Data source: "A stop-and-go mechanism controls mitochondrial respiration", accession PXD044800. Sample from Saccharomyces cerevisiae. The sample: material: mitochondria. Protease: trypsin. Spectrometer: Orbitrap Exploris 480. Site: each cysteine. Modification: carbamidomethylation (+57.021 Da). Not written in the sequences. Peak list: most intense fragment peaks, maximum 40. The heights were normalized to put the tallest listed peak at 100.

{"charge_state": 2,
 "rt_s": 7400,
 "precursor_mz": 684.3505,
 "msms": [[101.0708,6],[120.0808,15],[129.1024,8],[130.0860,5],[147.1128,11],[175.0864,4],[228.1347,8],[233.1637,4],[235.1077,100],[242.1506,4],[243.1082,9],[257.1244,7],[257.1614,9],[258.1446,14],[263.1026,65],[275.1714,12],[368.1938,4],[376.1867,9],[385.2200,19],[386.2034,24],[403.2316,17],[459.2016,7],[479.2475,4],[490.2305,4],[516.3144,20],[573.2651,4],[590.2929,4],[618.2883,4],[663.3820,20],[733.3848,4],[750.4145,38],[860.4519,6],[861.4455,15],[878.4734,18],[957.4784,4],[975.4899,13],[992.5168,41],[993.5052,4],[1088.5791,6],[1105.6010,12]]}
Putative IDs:
#1 DFLNQSFIQQK 99%
Molecular formula: C62H94N16O19
Precursor mass error: -1.2 ppm
Organism: Saccharomyces cerevisiae
Termini: one end was not made by the enzyme
Order not shown by the fragments: D1-F2
What each peak is: 101.0708 -> imm(Q), 120.0808 -> imm(F), 129.1024 -> y1-H2O+, 130.0860 -> y1-NH3+, 147.1128 -> y1+, 228.1347 -> internal LN, 235.1077 -> a2+, 242.1506 -> internal IQ, 243.1082 -> internal NQ, 257.1244 -> internal QQ, 257.1614 -> y2-H2O+, 258.1446 -> y2-NH3+, 263.1026 -> b2+, 275.1714 -> y2+, 376.1867 -> b3+, 385.2200 -> y3-H2O+, 386.2034 -> y3-NH3+, 403.2316 -> y3+, 490.2305 -> b4+, 516.3144 -> y4+, 590.2929 -> a5+, 618.2883 -> b5+, 663.3820 -> y5+, 733.3848 -> y6-NH3+, 750.4145 -> y6+, 861.4455 -> y7-NH3+, 878.4734 -> y7+, 975.4899 -> y8-NH3+, 992.5168 -> y8+, 1088.5791 -> y9-NH3+, 1105.6010 -> y9+